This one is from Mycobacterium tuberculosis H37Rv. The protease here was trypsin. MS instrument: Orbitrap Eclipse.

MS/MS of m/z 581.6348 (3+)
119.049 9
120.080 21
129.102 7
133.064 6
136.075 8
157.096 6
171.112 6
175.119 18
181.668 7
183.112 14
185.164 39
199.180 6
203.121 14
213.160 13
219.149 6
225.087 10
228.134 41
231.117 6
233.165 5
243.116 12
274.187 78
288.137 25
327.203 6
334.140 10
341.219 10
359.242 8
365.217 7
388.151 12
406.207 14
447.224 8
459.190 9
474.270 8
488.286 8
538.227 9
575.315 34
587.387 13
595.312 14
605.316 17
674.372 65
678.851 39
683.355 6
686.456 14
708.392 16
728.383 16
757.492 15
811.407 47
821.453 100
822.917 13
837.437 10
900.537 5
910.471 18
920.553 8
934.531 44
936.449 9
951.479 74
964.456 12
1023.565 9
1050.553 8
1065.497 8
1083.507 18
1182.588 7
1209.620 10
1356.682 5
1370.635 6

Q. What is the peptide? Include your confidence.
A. VGMVFGELVHGEVDVR
How sure: 99%
Alternatives: none found

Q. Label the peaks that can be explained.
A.
ion	m/z
imm(F)	120.080
a2+	129.102
b2+	157.096
y1+	175.119
y2+	274.187
b3+	288.137
int FGE	334.140
y7++	406.207
y8-NH3++	447.224
y4+	488.286
y11++	605.316
y12++	678.851
y13++	728.383
y7+	811.407
y8+	910.471
y9+	1023.565
y11+	1209.620
y12+	1356.682
Probably mixed in: GAVLFVTDLAR [z=2] - b3+ 228.134, b4+ 341.219, y3+ 359.242, y4+ 474.270, y5+ 575.315, y7+ 821.453, y8+ 934.531